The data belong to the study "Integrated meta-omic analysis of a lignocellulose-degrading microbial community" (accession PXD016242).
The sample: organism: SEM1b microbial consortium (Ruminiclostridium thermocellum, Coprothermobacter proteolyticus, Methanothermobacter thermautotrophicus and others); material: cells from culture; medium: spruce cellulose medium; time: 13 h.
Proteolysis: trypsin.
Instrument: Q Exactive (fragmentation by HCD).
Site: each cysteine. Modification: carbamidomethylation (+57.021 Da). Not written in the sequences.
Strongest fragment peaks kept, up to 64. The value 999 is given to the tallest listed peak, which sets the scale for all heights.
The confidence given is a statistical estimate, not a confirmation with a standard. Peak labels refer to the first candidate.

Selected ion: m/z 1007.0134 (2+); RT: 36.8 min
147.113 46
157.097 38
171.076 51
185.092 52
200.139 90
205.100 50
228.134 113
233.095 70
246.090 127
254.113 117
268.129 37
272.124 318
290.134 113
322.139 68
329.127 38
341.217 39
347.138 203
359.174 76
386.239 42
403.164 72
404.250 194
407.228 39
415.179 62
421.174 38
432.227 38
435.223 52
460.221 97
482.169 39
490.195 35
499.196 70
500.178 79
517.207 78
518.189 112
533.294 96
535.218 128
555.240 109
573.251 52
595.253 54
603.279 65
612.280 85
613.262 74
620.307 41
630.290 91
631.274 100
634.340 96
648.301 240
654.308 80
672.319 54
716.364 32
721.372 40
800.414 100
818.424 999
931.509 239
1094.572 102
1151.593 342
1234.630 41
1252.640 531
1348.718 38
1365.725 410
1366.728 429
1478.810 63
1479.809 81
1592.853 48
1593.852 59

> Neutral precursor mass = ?
2012.012 Da [(m/z − 1.00728) × 2].

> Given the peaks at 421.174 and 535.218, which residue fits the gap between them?
The observed gap, 114.044, agrees with the residue mass of asparagine (N), 114.043.

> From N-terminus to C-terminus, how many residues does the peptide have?
It has 19 residues.

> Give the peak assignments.
y1 at 147.113 | y4 at 404.250 | y5 at 533.294 | y6 at 634.340 | y7 at 721.372 | y8 at 818.424 | y9 at 931.509 | y10 at 1094.572 | y11 at 1151.593 | y12 at 1252.640 | y13 at 1365.725 | y14 at 1478.810 | y15 at 1592.853 | b3 at 290.134 | b4 at 421.174 | b5 at 535.218 | b6 at 648.301 | y4-H2O at 386.239 | y8-H2O at 800.414 | y12-H2O at 1234.630 | b2-H2O at 171.076 | b3-H2O at 272.124 | b4-H2O at 403.164 | b5-H2O at 517.207 | b5-NH3 at 518.189 | b6-H2O at 630.290 | b6-NH3 at 631.274 | a6 at 620.307 | int(PS-CO) at 157.097 | int(PS) at 185.092 | int(NI-CO) at 200.139 | int(TM-CO) at 205.100 | int(NI) at 228.134 | int(TM) at 233.095 | int(MN) at 246.090 | int(TGY) at 322.139 | int(TMN-H2O) at 329.127 | int(NII) at 341.217 | int(TMN) at 347.138 | int(MNI) at 359.174 | int(PSTE) at 415.179 | int(ITGY) at 435.223 | int(TMNI) at 460.221 | int(PSTEGT) at 573.251 | y13 iso1 at 1366.728 | y14 iso1 at 1479.809 | y15 iso1 at 1593.852

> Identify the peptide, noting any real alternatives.
STTMNIITGYLPSTEGTVK (0.99)

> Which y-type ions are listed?
y1, y4, y5, y6, y7, y8, y9, y10, y11, y12, y13, y14 and y15.

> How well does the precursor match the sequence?
The computed m/z is 1007.0141; the error is therefore -0.7 ppm.